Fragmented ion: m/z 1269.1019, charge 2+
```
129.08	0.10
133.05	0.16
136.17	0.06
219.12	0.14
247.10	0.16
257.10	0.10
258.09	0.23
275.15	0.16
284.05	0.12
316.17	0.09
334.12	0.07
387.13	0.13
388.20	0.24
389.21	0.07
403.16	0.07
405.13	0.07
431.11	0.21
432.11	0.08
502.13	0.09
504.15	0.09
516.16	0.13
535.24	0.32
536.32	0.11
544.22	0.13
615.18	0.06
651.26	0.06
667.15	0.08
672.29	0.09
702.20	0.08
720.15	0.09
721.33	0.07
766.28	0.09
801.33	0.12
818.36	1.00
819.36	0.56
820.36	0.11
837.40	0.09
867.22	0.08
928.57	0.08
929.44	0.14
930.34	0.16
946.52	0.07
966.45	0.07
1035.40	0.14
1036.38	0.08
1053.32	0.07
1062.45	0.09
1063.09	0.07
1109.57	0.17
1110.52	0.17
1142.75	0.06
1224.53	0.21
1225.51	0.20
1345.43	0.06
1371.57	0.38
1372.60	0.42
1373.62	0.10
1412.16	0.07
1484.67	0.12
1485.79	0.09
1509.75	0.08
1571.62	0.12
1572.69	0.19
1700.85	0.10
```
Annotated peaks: [(275.15, "y2"), (388.20, "y3"), (535.24, "y4"), (721.33, "y5"), (818.36, "y6"), (946.52, "y7"), (1109.57, "y8"), (1224.53, "y9"), (1371.57, "y10"), (1484.67, "y11"), (1571.62, "y12"), (1700.85, "y13"), (247.10, "b2"), (334.12, "b3"), (651.26, "b6"), (766.28, "b7"), (837.40, "b8"), (966.45, "b9"), (1053.32, "b10"), (129.08, "y1-H2O"), (257.10, "y2-H2O"), (258.09, "y2-NH3"), (801.33, "y6-NH3"), (928.57, "y7-H2O"), (929.44, "y7-NH3"), (316.17, "b3-H2O"), (403.16, "b4-H2O"), (504.15, "b5-H2O"), (1035.40, "b10-H2O"), (219.12, "a2"), (136.17, "imm(Y)"), (389.21, "y3 M+1"), (536.32, "y4 M+1"), (819.36, "y6 M+1"), (1036.38, "b10-H2O M+1"), (1225.51, "y9 M+1"), (1485.79, "y11 M+1")]
First choice: VFSSTEDAESIFDYQPWFIQK (prob. 0.99)
Molecular formula: C119H165N25O37 | Theoretical neutral mass: 2536.1798 Da | Precursor mass error: +3.7 ppm | Intensity explained: 66% | Measured neutral mass: 2536.189 Da | Order not shown by the fragments: V1-F2, S4-E6, Q20-K21

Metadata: Proteins were digested with trypsin. Spectra were recorded on Orbitrap Fusion using HCD fragmentation. Low-resolution MS/MS; allow 0.5 m/z on fragment masses.